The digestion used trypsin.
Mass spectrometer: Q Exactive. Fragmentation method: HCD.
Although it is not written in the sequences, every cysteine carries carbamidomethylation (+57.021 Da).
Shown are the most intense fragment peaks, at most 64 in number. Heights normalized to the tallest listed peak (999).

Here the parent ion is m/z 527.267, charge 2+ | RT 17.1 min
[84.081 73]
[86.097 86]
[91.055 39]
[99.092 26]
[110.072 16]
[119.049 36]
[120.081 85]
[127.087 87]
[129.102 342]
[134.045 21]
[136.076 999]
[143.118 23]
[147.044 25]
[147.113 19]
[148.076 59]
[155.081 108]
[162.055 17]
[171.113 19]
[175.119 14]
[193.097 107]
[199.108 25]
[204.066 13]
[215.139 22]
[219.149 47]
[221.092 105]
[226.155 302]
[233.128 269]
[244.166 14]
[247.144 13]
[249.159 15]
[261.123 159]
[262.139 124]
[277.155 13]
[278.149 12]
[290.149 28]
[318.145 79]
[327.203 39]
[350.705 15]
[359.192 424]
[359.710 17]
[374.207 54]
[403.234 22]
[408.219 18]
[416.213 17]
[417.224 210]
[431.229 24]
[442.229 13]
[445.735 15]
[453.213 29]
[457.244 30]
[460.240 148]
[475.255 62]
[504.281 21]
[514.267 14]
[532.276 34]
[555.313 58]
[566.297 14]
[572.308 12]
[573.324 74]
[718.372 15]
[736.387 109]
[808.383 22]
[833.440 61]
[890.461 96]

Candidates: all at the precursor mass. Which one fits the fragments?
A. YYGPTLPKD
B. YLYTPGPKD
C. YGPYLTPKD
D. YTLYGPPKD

Answer: C
Matched b and y ions stand at 6 for A, 7 for B, 12 for C and 5 for D.

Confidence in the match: very high, 99%
Fragment ions: 134.05 [y1+]; 262.14 [y2+]; 359.19 [y3+]; 460.24 [y4+]; 573.32 [y5+]; 736.39 [y6+]; 833.44 [y7+]; 417.22 [y7++]; 890.46 [y8+]; 445.74 [y8++]; 221.09 [b2+]; 318.15 [b3+]; 442.23 [y4-H2O+]; 555.31 [y5-H2O+]; 718.37 [y6-H2O+]; 408.22 [y7-H2O++]; 193.10 [a2+]; 290.15 [a3+]; 127.09 [internal GP-CO]; 155.08 [internal GP]; 171.11 [internal TP-CO]; 199.11 [internal TP]; 215.14 [internal LT]; 226.16 [internal PK]; 233.13 [internal PY-CO]; 249.16 [internal YL-CO]; 261.12 [internal PY]; 277.16 [internal YL]; 327.20 [internal TPK]; 374.21 [internal PYL]; 431.23 [internal GPYL]; 475.26 [internal PYLT]; 572.31 [internal PYLTP]; 84.08 [Imm-K-NH3]; 86.10 [Imm-L/I]; 136.08 [Imm-Y]